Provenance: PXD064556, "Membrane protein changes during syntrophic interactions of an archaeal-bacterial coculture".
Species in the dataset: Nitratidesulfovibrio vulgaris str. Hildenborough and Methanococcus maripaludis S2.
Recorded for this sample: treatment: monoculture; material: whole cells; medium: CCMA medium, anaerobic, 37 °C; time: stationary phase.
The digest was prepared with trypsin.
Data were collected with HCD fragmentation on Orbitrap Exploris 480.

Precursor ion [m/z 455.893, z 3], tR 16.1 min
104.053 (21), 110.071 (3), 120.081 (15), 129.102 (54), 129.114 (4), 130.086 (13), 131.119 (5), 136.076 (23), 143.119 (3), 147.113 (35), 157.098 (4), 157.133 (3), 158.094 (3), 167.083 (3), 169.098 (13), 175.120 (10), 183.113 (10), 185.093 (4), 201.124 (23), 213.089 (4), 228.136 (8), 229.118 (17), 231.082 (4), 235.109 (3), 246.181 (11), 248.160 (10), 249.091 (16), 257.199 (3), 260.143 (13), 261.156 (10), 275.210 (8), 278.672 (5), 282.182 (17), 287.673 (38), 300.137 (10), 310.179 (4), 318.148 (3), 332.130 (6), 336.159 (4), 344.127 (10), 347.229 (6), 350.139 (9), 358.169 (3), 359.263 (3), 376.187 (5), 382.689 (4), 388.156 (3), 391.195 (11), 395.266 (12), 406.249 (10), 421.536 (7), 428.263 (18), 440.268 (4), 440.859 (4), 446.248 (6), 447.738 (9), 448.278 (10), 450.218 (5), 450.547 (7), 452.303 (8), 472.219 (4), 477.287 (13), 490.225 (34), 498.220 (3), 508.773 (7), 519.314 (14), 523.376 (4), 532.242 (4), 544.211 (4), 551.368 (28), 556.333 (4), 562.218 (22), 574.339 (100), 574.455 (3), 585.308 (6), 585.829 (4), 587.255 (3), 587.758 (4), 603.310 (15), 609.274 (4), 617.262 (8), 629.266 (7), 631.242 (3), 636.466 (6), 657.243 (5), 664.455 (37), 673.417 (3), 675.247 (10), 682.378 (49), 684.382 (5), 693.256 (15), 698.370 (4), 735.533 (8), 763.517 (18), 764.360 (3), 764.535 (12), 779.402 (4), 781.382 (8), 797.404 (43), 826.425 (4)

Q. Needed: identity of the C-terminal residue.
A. The residue is lysine (K).

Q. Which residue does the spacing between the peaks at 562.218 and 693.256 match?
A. A residue mass of 131.040, that of methionine (M), matches the observed gap of 131.038.

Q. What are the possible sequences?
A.
1) M[Oxidation]TTPDMVPAMKK [high]

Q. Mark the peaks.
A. {"104.053": "immonium M", "129.102": "y1-H2O", "130.086": "y1-NH3", "147.113": "y1", "185.093": "b2-CH4SO", "231.082": "b2-H2O", "249.091": "b2", "257.199": "y2-H2O", "275.210": "y2", "287.673": "y5^2+", "300.137": "internal PAM", "332.130": "b3-H2O", "344.127": "internal PDM", "350.139": "b3", "406.249": "y3", "450.218": "parent-NH3^3+", "477.287": "y4", "498.220": "b5-CH4SO", "508.773": "y9^2+", "544.211": "b5-H2O", "562.218": "b5", "574.339": "y5", "629.266": "b6-CH4SO", "673.417": "y6", "675.247": "b6-H2O", "693.256": "b6"}
Another precursor seems to contribute: LDYATVTK (2+), giving b2 229.118, y2 248.160, y3 347.229, y4 448.278, y5 519.314, y6 682.378, y7 797.404